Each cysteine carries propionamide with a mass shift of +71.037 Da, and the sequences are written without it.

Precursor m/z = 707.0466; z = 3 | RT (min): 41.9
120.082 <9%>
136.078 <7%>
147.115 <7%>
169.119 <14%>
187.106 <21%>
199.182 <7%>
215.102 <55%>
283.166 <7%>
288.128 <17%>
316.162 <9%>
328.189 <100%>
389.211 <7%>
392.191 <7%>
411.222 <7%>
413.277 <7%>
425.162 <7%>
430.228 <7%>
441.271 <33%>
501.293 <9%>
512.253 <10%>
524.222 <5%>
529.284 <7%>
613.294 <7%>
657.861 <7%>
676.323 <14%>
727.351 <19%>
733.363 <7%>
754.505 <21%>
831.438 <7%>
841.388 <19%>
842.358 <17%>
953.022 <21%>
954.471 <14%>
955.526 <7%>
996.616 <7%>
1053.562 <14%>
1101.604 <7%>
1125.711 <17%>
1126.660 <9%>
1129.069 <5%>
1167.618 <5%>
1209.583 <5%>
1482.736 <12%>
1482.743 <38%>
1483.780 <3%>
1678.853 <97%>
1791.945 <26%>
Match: DVILPVPAFNVINGGSHAGNK, probability 99%
Mods: none | Calculated monoisotopic mass: 2118.1222 Da | Intensity explained: 67% | Bond coverage: 11 of 20 | Precursor neutral mass: 2118.118 Da | Order not fixed by the main ion series: D1-V2, P5-V6, P7-N10, S16-H17, A18-N20
Fragment assignments:
m/z 120.082: imm. F
m/z 147.115: y1
m/z 187.106: a2
m/z 215.102: b2
m/z 328.189: b3
m/z 389.211: y4
m/z 413.277: a4
m/z 441.271: b4
m/z 613.294: y6
m/z 727.351: y8
m/z 733.363: y15-NH3(2+)
m/z 831.438: y17-NH3(2+)
m/z 841.388: y9
m/z 953.022: y19(2+)
m/z 954.471: y10
m/z 1053.562: y11
m/z 1482.743: y15
m/z 1678.853: y17
m/z 1791.945: y18

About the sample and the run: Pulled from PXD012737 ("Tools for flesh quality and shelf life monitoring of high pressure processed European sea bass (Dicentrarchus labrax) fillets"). This one is from Dicentrarchus labrax. The study tests how high pressure processing (600 MPa, 25 °C, 5 min) affects the quality and shelf life of European sea bass fillets stored at 2 °C, compared with unprocessed control fillets. Label-free SWATH-MS proteomics was run on pooled myofibrillar and sarcoplasmic protein extracts from control and processed fillets after short-term and long-term storage. Recorded for this sample: run type: pooled QC. Digest: trypsin. Measurements were performed with TripleTOF 5600 as the instrument.